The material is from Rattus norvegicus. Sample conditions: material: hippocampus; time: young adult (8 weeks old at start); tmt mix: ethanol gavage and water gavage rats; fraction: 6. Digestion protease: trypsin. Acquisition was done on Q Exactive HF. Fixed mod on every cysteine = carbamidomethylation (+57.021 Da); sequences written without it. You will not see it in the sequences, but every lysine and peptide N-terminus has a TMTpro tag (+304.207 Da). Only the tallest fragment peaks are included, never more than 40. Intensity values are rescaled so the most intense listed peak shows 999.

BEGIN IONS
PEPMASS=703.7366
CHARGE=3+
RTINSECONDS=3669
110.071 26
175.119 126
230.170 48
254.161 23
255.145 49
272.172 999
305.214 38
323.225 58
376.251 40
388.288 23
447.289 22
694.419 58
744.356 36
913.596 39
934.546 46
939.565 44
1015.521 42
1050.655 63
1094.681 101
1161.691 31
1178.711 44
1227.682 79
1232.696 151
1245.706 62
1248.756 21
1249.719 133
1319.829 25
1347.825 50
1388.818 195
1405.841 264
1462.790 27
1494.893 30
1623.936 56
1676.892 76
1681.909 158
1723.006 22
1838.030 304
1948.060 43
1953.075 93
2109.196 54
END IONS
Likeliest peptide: AAGTGKPGVFEVDPR
Confidence: 0.99
Monoisotopic mass: 2108.1875 Da
Precursor mass error: +0.2 ppm
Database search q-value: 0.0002
Protein's organism: Rattus norvegicus
Measured neutral mass: 2108.188 Da
Order not fixed by the main ion series: G3-K6, P7-G8
Fragment matches:
* 175.119 = y1+
* 254.161 = y2-H2O+
* 255.145 = y2-NH3+
* 272.172 = y2+
* 305.214 = intact tag
* 376.251 = b1+
* 447.289 = b2+
* 1015.521 = y9+
* 1094.681 = b6+
* 1248.756 = b8+
* 1319.829 = a9+
* 1347.825 = b9+
* 1494.893 = b10+
* 1623.936 = b11+
* 1723.006 = b12+
* 1838.030 = b13+
* 2109.196 = prec+